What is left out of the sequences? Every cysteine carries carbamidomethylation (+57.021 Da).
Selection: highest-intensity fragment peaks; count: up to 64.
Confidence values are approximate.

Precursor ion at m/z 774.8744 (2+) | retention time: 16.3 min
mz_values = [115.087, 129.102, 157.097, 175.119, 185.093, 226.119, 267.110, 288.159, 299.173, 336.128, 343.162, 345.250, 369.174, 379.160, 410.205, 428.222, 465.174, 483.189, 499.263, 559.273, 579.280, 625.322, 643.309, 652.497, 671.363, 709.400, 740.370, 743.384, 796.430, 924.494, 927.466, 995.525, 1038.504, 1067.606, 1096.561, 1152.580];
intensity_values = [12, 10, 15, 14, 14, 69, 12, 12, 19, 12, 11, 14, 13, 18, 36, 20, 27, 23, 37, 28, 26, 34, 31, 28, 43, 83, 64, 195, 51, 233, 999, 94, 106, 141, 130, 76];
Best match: [Gln->pyro-Glu]-QTPSPQPSPFAGHSK
Conf.: 90%
Alternatives: none in contention
Mods: cyclisation to pyroglutamate on the N-terminus | Calculated monoisotopic mass: 1547.7369 Da | Matched intensity: 57% | Protein: Translation initiation factor eIF2B subunit delta (CHLRE_12g558650v5, A0A2K3D5N4) | Observed mass: 1547.734 Da | Order taken from the database: Q1-S4, P5-Q6, P7-S8, P9-F10, G12-K15
Peak assignments: y1-H2O (129.102); a2 (185.093); int(PQ) (226.119); b4-H2O (379.160); int(PSPQ) (410.205); y4 (428.222); y5 (499.263); y7 (743.384); y9 (927.466); y10-NH3 (1038.504); y11 (1152.580)

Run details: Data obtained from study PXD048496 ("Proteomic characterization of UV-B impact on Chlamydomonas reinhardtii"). The sample originates from Chlamydomonas reinhardtii. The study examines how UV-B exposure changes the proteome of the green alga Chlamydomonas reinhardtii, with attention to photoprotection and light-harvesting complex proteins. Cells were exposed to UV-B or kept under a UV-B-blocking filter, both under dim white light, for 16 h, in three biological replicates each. Sample conditions: material: cells, membrane-enriched pellet; treatment: control (UV-B blocked); time: 16 h; medium: High Salt Medium. The peptides come from proteins digested with trypsin. Mass spectrometer used: Q Exactive HF.